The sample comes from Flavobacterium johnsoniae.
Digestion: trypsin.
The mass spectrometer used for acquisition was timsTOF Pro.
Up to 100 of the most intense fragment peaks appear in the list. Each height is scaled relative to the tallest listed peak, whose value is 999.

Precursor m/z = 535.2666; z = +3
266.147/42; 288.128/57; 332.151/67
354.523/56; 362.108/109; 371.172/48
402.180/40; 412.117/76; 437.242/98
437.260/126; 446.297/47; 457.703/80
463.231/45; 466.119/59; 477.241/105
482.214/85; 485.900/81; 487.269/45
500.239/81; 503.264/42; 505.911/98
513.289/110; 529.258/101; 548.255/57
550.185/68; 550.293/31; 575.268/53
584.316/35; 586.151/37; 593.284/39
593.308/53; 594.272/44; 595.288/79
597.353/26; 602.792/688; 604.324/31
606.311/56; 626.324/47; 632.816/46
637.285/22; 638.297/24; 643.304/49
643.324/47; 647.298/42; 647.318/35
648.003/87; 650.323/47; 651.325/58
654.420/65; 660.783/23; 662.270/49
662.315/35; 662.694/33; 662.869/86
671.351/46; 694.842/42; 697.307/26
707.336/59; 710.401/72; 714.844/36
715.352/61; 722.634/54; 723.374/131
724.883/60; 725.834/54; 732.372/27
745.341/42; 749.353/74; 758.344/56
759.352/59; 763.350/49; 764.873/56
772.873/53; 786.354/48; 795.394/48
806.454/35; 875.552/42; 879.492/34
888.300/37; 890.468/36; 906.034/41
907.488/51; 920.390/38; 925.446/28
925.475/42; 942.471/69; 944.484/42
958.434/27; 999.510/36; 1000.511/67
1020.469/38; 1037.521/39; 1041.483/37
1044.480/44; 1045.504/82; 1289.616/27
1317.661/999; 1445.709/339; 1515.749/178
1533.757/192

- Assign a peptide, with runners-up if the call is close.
  ASQLFDRDSFYVR - secure

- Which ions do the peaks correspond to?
  584.316 -> y4; 671.351 -> y5; 942.471 -> y7; 529.258 -> y8^2+; 602.792 -> y9^2+; 1317.661 -> y10; 1445.709 -> y11; 723.374 -> y11^2+; 662.315 -> b6; 1020.469 -> b9; 715.352 -> b12^2+; 925.446 -> y7-NH3; 463.231 -> y7-NH3^2+; 594.272 -> y9-NH3^2+; 650.323 -> y10-H2O^2+; 714.844 -> y11-NH3^2+; 1515.749 -> y12-NH3; 575.268 -> b10-H2O^2+

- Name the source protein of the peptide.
  SusC-like TonB-dependent receptor (Fjoh_2008, A5FIC5), residues 628 to 640.

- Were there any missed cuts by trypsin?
  1, on the C-terminal side of R7.

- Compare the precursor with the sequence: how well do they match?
  -0.7 ppm, based on a calculated m/z of 535.2670.

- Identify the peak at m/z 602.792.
  You are looking at y9^2+ at m/z 602.792, which corresponds to the last 9 residues (FDRDSFYVR), charge 2+.